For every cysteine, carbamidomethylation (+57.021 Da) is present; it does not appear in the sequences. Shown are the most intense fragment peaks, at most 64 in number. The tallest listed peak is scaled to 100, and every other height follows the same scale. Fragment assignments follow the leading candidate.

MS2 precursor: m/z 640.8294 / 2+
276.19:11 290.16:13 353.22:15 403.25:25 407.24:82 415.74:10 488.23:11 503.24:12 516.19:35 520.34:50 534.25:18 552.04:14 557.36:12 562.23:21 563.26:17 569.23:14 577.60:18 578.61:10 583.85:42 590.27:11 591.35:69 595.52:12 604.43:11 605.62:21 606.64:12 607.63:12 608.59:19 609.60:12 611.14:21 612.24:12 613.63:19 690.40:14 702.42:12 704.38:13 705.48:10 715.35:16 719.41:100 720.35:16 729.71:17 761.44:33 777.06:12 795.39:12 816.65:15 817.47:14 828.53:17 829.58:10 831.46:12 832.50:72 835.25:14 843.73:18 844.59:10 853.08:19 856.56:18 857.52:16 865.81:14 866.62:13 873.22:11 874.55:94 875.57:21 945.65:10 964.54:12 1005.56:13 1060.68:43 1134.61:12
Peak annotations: 276.19 (y2), 407.24 (y3), 520.34 (y4), 591.35 (y5), 719.41 (y6), 832.50 (y7), 945.65 (y8), 1060.68 (y9), 562.23 (b5), 690.40 (b6), 761.44 (b7), 874.55 (b8), 1005.56 (b9), 1134.61 (b10), 702.42 (y6-NH3), 856.56 (b8-H2O), 720.35 (y6 isotope), 875.57 (b8 isotope)
Candidate: GYS(+27.99)ILQAIMEK 85%
Modified residues: formylation on S3
Formula: C57H93N13O18S
Calculated mass: 1279.6482 Da
Mass error: -3.1 ppm
Share of listed intensity explained: 50%
Observed mass: 1279.644 Da
Order taken from the database: G1-Y2

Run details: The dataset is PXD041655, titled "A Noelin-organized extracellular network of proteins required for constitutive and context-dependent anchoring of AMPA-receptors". Species in the dataset: Mus musculus and Rattus norvegicus. Experimental condition: method: Orbitrap Elite, nanoLC-MS/MS, CID top-10, positive; genotype: wild type; treatment: affinity purification with anti-GluA1-4 antibody mix. Proteins were cut into peptides with trypsin. The data were collected using CID fragmentation. MS2 resolution: low (0.5 m/z tolerance).